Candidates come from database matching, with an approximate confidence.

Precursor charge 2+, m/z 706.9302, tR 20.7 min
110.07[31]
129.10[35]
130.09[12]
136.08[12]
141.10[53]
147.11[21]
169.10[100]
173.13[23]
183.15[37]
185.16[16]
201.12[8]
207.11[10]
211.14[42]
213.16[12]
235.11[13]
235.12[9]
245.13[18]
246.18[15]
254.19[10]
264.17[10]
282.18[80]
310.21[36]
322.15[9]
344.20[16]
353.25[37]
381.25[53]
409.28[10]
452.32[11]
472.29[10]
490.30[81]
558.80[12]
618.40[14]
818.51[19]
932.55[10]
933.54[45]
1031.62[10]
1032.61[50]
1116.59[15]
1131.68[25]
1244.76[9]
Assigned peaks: 147.11 -> y1; 246.18 -> y2; 490.30 -> y4; 618.40 -> y5; 818.51 -> y7; 933.54 -> y8; 1032.61 -> y9; 1131.68 -> y10; 1244.76 -> y11; 169.10 -> b2; 282.18 -> b3; 381.25 -> b4; 129.10 -> y1-H2O; 130.09 -> y1-NH3; 472.29 -> y4-H2O; 264.17 -> b3-H2O; 141.10 -> a2; 254.19 -> a3; 353.25 -> a4; 173.13 -> int SI-CO; 183.15 -> int PI-CO; 185.16 -> int IV-CO; 201.12 -> int SI; 211.14 -> int PI; 213.16 -> int IV; 245.13 -> int PF; 310.21 -> int PIV; 344.20 -> int PFV; 409.28 -> int PIVV
Hits:
1. APIVVN[+0.9840]SIKPFVK | near certain
Mods: deamidation on N6 | Theoretical neutral mass: 1411.8439 Da | Mass error: +1.4 ppm | Matched intensity: 86% | Bond coverage: 9 of 12 | Species: Acetivibrio thermocellus | Measured neutral mass: 1411.846 Da

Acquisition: The sample: organism: SEM1b microbial consortium (Ruminiclostridium thermocellum, Coprothermobacter proteolyticus, Methanothermobacter thermautotrophicus and others); material: cells from culture; medium: spruce cellulose medium; time: 18 h. Proteins were subjected to digestion with trypsin. Run on Q Exactive, fragmented with HCD.